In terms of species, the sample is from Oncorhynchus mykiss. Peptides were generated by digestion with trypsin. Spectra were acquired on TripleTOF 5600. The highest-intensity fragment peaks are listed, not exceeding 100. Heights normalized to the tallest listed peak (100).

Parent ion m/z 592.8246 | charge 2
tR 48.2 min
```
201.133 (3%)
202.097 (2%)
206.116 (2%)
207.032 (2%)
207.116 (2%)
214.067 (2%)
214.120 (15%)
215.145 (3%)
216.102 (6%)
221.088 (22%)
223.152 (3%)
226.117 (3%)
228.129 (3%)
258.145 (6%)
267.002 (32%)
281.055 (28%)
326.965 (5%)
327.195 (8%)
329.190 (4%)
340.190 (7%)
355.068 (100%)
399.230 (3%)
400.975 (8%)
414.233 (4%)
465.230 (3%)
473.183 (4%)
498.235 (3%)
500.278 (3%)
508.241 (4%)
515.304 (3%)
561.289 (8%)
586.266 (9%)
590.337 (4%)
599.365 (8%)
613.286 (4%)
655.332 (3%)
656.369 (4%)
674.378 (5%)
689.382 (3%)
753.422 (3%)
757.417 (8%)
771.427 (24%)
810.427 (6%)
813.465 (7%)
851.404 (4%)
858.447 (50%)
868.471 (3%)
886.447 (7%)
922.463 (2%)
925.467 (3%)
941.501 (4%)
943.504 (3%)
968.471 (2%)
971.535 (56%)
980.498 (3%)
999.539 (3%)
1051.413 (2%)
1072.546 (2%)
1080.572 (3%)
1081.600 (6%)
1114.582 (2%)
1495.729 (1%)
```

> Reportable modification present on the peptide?
Modifications to report: none.

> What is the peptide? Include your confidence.
1) NVISPLEGEVK - high

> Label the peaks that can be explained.
561.289 = y5+, 674.378 = y6+, 771.427 = y7+, 858.447 = y8+, 971.535 = y9+, 214.120 = b2+, 414.233 = b4+, 753.422 = b7+, 810.427 = b8+, 656.369 = y6-H2O+, 922.463 = b9-NH3+, 340.190 = internal PLE

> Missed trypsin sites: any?
No.

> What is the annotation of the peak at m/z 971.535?
That peak, m/z 971.535, is y9+: the last 9 residues (ISPLEGEVK), charge 1+.

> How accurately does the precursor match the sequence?
Error in ppm: -8.6 (calculated m/z 592.8297).